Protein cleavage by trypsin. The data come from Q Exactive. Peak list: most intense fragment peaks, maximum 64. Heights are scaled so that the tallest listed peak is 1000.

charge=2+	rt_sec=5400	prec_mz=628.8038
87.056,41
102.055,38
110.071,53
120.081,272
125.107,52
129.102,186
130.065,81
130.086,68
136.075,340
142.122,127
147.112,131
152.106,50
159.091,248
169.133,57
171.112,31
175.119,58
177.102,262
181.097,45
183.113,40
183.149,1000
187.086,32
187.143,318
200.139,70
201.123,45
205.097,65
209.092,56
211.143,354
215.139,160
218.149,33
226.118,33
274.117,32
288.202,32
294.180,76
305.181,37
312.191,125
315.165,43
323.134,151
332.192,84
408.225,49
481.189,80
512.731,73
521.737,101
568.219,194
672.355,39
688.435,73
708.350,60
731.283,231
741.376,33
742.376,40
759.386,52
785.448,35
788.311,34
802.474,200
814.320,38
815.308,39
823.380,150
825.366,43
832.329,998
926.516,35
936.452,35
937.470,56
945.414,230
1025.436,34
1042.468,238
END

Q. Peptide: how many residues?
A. The peptide has 11 residues.

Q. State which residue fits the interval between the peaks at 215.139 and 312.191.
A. The difference is 97.052, which corresponds to proline (P), residue mass 97.053.

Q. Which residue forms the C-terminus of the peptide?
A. K (lysine).

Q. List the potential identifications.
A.
- LTPITYSC[+45.9877]NAK	high

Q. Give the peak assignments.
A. 147.112 (y_1), 218.149 (y_2), 332.192 (y_3), 481.189 (y_4), 568.219 (y_5), 731.283 (y_6), 832.329 (y_7), 945.414 (y_8), 1042.468 (y_9), 521.737 (y_9(2+)), 215.139 (b_2), 312.191 (b_3), 129.102 (y_1-H2O), 130.086 (y_1-NH3), 201.123 (y_2-NH3), 315.165 (y_3-NH3), 814.320 (y_7-H2O), 815.308 (y_7-NH3), 1025.436 (y_9-NH3), 512.731 (y_9-H2O(2+)), 294.180 (b_3-H2O), 187.143 (a_2), 183.149 (internal PI-CO), 211.143 (internal PI), 87.056 (N immonium), 136.075 (Y immonium)
Likely also present: KAEETISWLDSNTTASK, charge 3, m/z 627.65; its peaks: 200.139 (b_2), 305.181 (y_3), 672.355 (b_6), 708.350 (y_7), 759.386 (b_7), 823.380 (y_8)